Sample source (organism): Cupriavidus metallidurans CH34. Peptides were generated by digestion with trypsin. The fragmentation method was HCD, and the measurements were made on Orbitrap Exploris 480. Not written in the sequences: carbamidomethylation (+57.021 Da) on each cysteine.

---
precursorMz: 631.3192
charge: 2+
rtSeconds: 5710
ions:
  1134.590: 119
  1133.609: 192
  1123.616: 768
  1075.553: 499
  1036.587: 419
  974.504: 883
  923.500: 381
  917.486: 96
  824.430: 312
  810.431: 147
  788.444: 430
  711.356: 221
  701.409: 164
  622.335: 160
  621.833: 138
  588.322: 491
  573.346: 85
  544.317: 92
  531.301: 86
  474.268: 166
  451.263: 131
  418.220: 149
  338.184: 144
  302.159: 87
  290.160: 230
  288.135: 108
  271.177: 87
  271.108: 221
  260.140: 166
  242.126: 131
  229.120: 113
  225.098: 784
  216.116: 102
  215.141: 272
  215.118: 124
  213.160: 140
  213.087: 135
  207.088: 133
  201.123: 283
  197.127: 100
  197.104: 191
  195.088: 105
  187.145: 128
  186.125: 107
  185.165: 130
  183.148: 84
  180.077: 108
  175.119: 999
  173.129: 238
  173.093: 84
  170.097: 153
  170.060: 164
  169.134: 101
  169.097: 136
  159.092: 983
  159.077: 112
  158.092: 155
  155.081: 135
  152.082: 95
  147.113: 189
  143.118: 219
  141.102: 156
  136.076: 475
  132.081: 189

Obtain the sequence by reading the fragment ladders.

Precursor at m/z 631.3192 and 2+, hence neutral mass 1260.624 Da.

Here is the y series, read from the C-terminus and starting from water plus a proton (19.018):
y1 175.119: +156.101 = R
y3 418.220: +243.101 = maybe D + Q, or E + N, or G + W; order not shown
y4 531.301: +113.081 = L/I
y5 588.322: +57.021 = G
y6 701.409: +113.087 = L/I
y7 788.444: +87.035 = S
y8 917.486: +129.042 = E
y9 974.504: +57.018 = G
y10 1075.553: +101.049 = T
From: last y ion; to: whole peptide (MH+); difference: 186.08 = W

So far the sequence reads WTGESLGL{243.101}R, with masses in place of the unread parts. Leu and Ile weigh the same, so both are written L.

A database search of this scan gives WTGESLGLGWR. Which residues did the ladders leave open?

- GW: calculated 243.101, observed 243.101
Total: 1260.625 Da calculated, 1260.624 Da from the precursor.

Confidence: 0.99
What each peak is: 175.119 (y1), 418.220 (y3), 531.301 (y4), 588.322 (y5), 701.409 (y6), 788.444 (y7), 917.486 (y8), 974.504 (y9), 1075.553 (y10), 288.135 (b2), 158.092 (y1-NH3), 260.140 (a2), 159.092 (imm. W)